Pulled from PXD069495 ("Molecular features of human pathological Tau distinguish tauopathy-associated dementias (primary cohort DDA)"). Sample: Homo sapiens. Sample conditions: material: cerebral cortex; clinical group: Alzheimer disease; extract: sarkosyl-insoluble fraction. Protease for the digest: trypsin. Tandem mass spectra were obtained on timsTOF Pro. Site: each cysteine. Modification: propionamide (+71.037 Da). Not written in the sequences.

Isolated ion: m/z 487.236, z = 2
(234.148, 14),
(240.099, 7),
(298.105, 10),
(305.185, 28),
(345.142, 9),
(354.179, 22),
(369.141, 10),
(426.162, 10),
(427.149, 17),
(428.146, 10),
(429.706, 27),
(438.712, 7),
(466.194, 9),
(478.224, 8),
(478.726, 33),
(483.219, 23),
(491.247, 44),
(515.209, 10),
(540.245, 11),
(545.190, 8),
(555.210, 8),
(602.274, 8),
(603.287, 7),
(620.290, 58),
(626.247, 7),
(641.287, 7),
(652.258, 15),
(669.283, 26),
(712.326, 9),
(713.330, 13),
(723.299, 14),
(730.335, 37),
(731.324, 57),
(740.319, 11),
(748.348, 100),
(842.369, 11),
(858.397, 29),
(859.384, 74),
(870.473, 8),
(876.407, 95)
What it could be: {"PQQEGEASK": "confident, 99%"}
Mods: none
Elemental formula: C39H64N12O17
Theoretical neutral mass: 972.4512 Da
Matched intensity: 85%
Bond coverage: 7 of 8
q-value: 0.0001
Protein: Gamma-synuclein (SNCG, O76070)
Location: 105-113
Taxon: Homo sapiens
Order taken from the database: S8-K9
Ions assigned: y2 at 234.148, y3 at 305.185, y5 at 491.247, y6 at 620.290, y7 at 748.348, y8 at 876.407, y8^2 at 438.712, b3 at 354.179, b4 at 483.219, b5 at 540.245, b6 at 669.283, b7 at 740.319, y6-H2O at 602.274, y7-H2O at 730.335, y7-NH3 at 731.324, y8-H2O at 858.397, y8-NH3 at 859.384, y8-H2O^2 at 429.706, b4-NH3 at 466.194, b6-NH3 at 652.258, b7-NH3 at 723.299, a6 at 641.287, a7 at 712.326, p-H2O^2 at 478.224, p-NH3^2 at 478.726, GEAS internal at 345.142